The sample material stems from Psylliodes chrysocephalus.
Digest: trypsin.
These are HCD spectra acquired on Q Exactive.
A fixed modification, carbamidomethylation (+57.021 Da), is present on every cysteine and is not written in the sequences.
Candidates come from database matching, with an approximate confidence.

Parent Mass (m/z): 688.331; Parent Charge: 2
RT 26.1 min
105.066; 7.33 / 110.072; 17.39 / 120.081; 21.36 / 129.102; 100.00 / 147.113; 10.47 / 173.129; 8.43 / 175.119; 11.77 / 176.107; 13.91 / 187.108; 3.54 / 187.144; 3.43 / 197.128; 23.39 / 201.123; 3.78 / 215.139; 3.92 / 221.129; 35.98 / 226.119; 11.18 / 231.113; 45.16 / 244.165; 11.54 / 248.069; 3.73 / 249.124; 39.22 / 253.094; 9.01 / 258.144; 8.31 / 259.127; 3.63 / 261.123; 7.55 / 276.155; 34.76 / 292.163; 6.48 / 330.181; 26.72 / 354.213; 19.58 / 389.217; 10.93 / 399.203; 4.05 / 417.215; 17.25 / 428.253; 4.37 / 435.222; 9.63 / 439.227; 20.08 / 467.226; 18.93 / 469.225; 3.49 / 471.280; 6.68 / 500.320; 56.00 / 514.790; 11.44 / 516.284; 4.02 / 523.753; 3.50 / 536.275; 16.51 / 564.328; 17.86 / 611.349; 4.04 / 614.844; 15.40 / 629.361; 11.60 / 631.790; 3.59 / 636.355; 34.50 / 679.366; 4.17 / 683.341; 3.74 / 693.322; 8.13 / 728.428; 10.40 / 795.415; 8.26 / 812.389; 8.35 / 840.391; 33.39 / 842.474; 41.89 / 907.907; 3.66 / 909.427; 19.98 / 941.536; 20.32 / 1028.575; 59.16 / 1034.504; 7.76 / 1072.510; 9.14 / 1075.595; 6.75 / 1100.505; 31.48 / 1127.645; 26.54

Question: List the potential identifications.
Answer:
* ITDHPEFPYKE [99%]

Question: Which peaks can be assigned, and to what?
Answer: y2 = 276.155, y4 = 536.275, y5 = 683.341, y6 = 812.389, y7 = 909.427, y8++ = 523.753, y10++ = 631.790, b2 = 215.139, b4 = 467.226, b6 = 693.322, b7 = 840.391, b8++ = 469.225, b9 = 1100.505, y2-H2O = 258.144, y2-NH3 = 259.127, b2-H2O = 197.128, a2 = 187.144, a4 = 439.227, a9 = 1072.510, internal-PYK = 389.217, H immonium = 110.072, F immonium = 120.081

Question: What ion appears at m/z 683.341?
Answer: The ion y5 gives the peak at m/z 683.341; it corresponds to the last 5 residues (FPYKE), charge 1+.

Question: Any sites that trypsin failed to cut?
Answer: No cut occurred after K10, so the count is 1.

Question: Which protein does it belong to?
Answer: NADP-dependent oxidoreductase domain-containing protein (PSYICH_LOCUS2307, A0A9P0G430), residues 308 to 318.

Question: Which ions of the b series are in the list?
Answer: b2, b4, b6, b7, b8 and b9.